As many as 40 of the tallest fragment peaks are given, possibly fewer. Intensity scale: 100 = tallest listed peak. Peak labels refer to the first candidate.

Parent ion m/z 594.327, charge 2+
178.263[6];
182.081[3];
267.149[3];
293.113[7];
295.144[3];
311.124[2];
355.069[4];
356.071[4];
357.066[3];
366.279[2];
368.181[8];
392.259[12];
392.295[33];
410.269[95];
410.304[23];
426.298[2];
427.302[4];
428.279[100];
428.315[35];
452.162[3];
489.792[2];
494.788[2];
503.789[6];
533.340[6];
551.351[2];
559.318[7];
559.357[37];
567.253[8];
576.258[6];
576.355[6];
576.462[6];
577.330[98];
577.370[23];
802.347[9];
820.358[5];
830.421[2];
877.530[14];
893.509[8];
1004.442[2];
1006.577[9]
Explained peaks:
- 182.081: y1
- 311.124: y2
- 893.509: y7
- 295.144: b2
- 877.530: b7
- 1006.577: b8
- 503.789: b8 2+
- 293.113: y2-H2O
- 494.788: b8-H2O 2+
- 267.149: a2
Match: FFSLRLLEY (confidence 90%)
Modified residues: none
Molecular formula: C59H86N12O14
Calculated monoisotopic mass: 1186.6386 Da
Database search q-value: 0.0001
Protein's organism: Homo sapiens
Observed mass: 1186.639 Da
Stretches of unproven order: S3-L7

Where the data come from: The sample was prepared from Homo sapiens. Recorded for this sample: material: brain tumor tissue; clinical group: medulloblastoma; extract: HLA class I immunoprecipitation (W6/32). These are peptides measured without any protease digest. Measured on Orbitrap Fusion Lumos (CID).